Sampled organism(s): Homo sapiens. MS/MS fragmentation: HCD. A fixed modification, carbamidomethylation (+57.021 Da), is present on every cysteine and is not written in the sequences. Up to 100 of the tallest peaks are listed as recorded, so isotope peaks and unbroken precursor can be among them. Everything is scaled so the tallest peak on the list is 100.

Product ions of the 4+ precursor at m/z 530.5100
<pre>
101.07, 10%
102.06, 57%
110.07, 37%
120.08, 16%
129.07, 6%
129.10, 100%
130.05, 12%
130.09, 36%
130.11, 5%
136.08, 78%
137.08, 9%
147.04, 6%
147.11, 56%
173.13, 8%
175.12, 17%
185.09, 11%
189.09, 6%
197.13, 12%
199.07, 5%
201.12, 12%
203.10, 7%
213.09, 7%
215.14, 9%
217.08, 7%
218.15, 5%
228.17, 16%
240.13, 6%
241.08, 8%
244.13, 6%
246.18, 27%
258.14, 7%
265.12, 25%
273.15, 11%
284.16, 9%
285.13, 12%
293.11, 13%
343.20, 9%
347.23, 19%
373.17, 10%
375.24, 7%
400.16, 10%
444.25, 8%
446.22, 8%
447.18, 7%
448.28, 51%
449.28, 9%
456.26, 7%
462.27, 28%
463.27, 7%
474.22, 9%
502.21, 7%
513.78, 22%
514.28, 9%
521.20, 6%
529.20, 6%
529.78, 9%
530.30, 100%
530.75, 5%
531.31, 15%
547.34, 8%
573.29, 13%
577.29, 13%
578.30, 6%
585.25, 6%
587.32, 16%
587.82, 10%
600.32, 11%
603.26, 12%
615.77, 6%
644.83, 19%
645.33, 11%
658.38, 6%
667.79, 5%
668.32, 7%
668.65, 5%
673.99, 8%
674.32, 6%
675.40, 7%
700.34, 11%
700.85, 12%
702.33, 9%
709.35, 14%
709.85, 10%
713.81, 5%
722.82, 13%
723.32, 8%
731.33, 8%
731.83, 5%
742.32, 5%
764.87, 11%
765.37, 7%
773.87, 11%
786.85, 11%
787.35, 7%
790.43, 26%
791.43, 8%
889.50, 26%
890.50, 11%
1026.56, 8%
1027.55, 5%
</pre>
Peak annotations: 147.11 = y1 +K, 246.18 = y2 +V, 347.23 = y3 +T, 448.28 = y4 +T, 547.34 = y5 +V, 675.40 = y6 +Q, 790.43 = y7 +D, 889.50 = y8 +V, 1026.56 = y9 +H, 513.78 = y9^2, 587.32 = y10^2 +F, 644.83 = y11^2 +D, 709.35 = y12^2 +E, 773.87 = y13^2 +E, 673.99 = y17^3, 228.17 = b2 +VK, 343.20 = b3 +D, 444.25 = b4 +T, 573.29 = b5 +E, 702.33 = b6 +E, 615.77 = b10^2, 722.82 = b12^2 +VD, 786.85 = b13^2 +Q, 129.10 = y1-18, 130.09 = y1-17, 658.38 = y6-17, 700.34 = y12-18^2, 764.87 = y13-18^2, 713.81 = b12-18^2, 173.13 = VT-28 internal, 185.09 = TT-18 internal, 189.09 = DT-28 internal, 199.07 = DT-18 internal, 201.12 = VT internal, 203.10 = TT internal, 217.08 = DT internal, 244.13 = KD internal, 285.13 = FH internal, 400.16 = DFH internal, 474.22 = KDTE internal, 529.20 = EDFH internal, 101.07 = imm Q, 102.06 = imm E, 110.07 = imm H, 120.08 = imm F, 130.11 = y1-18 13C, 449.28 = y4 13C, 514.28 = y9^2 13C, 587.82 = y10^2 13C, 645.33 = y11^2 13C, 674.32 = y17^3 13C, 700.85 = y12-18^2 13C, 709.85 = y12^2 13C, 723.32 = b12^2 13C, 765.37 = y13-18^2 13C, 787.35 = b13^2 13C, 791.43 = y7 13C, 890.50 = y8 13C, 1027.55 = y9 13C
Peptide call: VKDTEEEDFHVDQVTTVK
Confidence: near certain
Close rivals: none
PTMs: none
Precursor mass error: -0.4 ppm
Explained intensity: 63%
Cleavages seen: 17 of 17
Species: Homo sapiens
Observed mass: 2118.011 Da